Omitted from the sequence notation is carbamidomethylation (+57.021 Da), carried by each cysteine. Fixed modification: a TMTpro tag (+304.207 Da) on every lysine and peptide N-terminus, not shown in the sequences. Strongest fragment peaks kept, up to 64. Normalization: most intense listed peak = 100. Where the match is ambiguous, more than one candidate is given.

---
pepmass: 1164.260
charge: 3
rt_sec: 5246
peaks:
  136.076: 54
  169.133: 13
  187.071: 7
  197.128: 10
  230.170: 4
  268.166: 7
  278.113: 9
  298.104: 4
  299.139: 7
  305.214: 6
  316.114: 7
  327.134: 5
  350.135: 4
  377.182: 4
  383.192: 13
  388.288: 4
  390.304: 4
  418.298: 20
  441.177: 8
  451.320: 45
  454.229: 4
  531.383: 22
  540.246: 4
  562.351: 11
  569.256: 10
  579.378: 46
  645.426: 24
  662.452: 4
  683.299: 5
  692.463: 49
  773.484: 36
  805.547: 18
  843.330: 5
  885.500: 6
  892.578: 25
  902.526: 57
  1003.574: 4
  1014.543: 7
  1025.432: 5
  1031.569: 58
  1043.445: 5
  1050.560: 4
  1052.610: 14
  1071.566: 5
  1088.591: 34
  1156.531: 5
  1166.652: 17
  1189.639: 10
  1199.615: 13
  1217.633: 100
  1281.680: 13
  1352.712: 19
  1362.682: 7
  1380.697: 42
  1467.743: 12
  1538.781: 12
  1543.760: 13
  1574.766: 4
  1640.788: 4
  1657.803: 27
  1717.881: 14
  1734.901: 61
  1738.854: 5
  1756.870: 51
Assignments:
451.32 y1 +K
579.38 y2 +Q
692.46 y3 +L
805.55 y4 +L
892.58 y5 +S
1052.61 y6 +C
1166.65 y7 +N
1281.68 y8 +D
1352.71 y9 +A
1467.74 y10 +D
1538.78 y11 +A
1734.90 y13 +PV
418.30 b1 +L
531.38 b2 +L
645.43 b3 +N
773.48 b4 +Q
902.53 b5 +E
1031.57 b6 +E
1088.59 b7 +G
1217.63 b8 +E
1380.70 b9 +Y
1543.76 b10 +Y
1657.80 b11 +N
1756.87 b12 +V
562.35 y2-NH3
1717.88 y13-NH3
885.50 b5-NH3
1014.54 b6-NH3
1071.57 b7-NH3
1199.62 b8-H2O
1362.68 b9-H2O
1640.79 b11-NH3
1738.85 b12-H2O
390.30 a1
1003.57 a6
1189.64 a8
169.13 internal VP-CO
187.07 internal EG
197.13 internal VP
268.17 internal PVA
278.11 internal YN
298.10 internal EEG-H2O
299.14 internal YY-CO
316.11 internal EEG
327.13 internal YY
350.14 internal GEY
377.18 internal YNV
383.19 internal PVAD
441.18 internal YYN
454.23 internal PVADA
540.25 internal YYNV
569.26 internal PVADAD
136.08 Y immonium
305.21 cleaved tag
Sequence: LLNQEEGEYYNVPVADADNCSLLQK
Match probability: 0.99
Modifications: only the fixed ones | Molecular formula: C140[13C]14H242N34[15N]4O51S | Intensity explained: 96% | Source protein: Protein kinase C gamma type (Prkcg, P63319) | Location: 277-301 | Taxon: Rattus norvegicus | Order not fixed by the main ion series: P13-V14

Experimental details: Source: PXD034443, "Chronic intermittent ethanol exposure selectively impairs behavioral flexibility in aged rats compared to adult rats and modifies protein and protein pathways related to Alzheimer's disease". Species sampled: Rattus norvegicus. Experimental condition: material: hippocampus; time: young adult (8 weeks old at start); tmt mix: ethanol gavage and water gavage rats; fraction: 22. Cleaved with trypsin. For these measurements the instrument was Q Exactive HF.